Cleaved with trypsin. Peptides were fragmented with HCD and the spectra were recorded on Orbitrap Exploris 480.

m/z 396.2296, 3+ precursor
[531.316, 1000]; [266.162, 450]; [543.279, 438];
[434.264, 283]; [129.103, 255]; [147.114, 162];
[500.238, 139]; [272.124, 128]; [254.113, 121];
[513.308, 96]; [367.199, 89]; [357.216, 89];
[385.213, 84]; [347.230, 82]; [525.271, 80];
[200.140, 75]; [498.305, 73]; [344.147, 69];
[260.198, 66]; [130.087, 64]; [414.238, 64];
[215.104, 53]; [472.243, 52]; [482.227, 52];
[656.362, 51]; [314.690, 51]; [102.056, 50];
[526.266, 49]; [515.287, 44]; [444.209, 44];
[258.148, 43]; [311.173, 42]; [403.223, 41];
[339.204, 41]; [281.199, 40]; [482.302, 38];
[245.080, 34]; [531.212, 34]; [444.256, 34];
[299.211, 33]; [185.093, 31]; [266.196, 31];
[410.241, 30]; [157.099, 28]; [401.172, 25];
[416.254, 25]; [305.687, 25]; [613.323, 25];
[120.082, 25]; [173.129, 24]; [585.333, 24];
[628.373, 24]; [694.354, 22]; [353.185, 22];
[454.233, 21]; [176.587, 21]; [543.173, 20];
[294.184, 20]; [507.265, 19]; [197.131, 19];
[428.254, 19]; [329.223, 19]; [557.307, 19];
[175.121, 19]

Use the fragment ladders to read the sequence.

Precursor record: m/z 396.2296 | charge 3+ | neutral mass 1185.667 Da.

y ions in order from the C-terminus, measured from water plus a proton (19.018):
y1 147.114: +128.096 = K
y2 260.198: +113.084 = L/I
y3 347.230: +87.032 = S
y4 434.264: +87.034 = S
y5 531.316: +97.052 = P
From: last y ion; to: whole peptide (MH+); difference: 655.36 = an open gap

The b ladder begins at 1.007 (a proton) and is read from the N-terminus:
b2 200.140: +199.133 = tentatively A + K, order unknown
b3 299.211: +99.071 = V
b4 414.238: +115.027 = D
b5 543.279: +129.041 = E
b6 656.362: +113.083 = L/I

These singly charged ions give only part of the sequence: [gap 199.133]VDELPSSLK. Mass does not tell L from I, so L stands for either.

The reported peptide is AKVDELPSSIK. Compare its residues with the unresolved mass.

199.133 = AK (calculated 199.132)
Peptide mass: 1185.661 Da (calculated).

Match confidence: 0.99
Marked peaks:
y5	531.316
y5++	266.162
b5	543.279
y4	434.264
y1-H2O	129.103
y1	147.114
int. PSS	272.124
int. PSS-H2O	254.113
y5-H2O	513.308
int. LPSS	385.213
y3	347.230
b5-H2O	525.271
b2	200.140
int. VDE	344.147
y2	260.198
y1-NH3	130.087
b4	414.238
int. VD	215.104
int. KVDE	472.243
b6	656.362
imm(E)	102.056
a5	515.287
b3-H2O	281.199
int. DE	245.080
b3	299.211
int. PS	185.093
int. PS-CO	157.099
y4-H2O	416.254
a6	628.373
y3-H2O	329.223